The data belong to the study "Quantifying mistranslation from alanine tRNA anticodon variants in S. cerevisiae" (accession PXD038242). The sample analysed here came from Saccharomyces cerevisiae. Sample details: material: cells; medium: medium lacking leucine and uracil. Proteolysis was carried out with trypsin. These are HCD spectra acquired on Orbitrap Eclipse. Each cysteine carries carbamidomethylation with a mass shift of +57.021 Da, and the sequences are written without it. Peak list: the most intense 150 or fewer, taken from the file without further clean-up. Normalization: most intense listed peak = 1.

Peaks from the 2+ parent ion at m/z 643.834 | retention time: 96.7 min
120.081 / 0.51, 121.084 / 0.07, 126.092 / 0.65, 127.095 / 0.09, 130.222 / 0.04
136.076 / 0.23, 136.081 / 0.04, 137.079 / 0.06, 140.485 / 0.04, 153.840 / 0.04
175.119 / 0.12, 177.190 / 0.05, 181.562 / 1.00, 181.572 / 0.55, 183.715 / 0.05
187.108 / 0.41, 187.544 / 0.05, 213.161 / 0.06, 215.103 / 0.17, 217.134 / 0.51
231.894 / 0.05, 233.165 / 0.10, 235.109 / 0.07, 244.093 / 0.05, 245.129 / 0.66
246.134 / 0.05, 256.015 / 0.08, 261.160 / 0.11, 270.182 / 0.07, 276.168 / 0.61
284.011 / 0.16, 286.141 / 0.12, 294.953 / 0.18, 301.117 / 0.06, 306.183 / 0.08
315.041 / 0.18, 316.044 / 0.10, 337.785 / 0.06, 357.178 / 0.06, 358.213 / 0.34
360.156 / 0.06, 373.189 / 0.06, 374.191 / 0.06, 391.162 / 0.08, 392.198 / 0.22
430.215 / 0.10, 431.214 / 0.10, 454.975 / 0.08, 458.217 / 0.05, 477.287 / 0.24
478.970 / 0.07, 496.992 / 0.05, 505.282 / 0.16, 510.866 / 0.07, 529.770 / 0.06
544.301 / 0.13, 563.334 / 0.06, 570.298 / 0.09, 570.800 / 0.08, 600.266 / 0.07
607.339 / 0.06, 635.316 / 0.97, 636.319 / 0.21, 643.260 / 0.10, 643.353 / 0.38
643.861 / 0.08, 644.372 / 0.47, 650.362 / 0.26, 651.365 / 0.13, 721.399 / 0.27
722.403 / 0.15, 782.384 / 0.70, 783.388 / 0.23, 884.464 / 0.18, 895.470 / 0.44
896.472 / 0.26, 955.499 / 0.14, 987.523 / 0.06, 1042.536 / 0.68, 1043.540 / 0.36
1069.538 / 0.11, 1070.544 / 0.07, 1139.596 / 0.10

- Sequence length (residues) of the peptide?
  Residues: 10.

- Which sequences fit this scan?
  1. FPFLFPFDTR, secure, 99%

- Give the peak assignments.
  175.119 y(1), 276.168 y(2), 635.316 y(5), 782.384 y(6), 895.470 y(7), 1042.536 y(8), 1139.596 y(9), 570.298 y(9)(2+), 245.129 b(2), 392.198 b(3), 505.282 b(4), 374.191 b(3)-H2O, 217.134 a(2), 477.287 a(4), 233.165 FL-CO internal, 261.160 FL internal, 358.213 PFL internal, 360.156 PFD internal, 120.081 imm(F), 121.084 imm(F)+i, 246.134 b(2)+i, 570.800 y(9)(2+)+i, 636.319 y(5)+i, 783.388 y(6)+i, 896.472 y(7)+i, 1043.540 y(8)+i

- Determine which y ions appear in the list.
  y1, y2, y5, y6, y7, y8 and y9.

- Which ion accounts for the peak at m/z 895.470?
  The peak at m/z 895.470 belongs to y(7), i.e. the last 7 residues (LFPFDTR), charge 1+.

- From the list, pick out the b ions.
  b2, b3 and b4.

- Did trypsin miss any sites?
  No site was missed.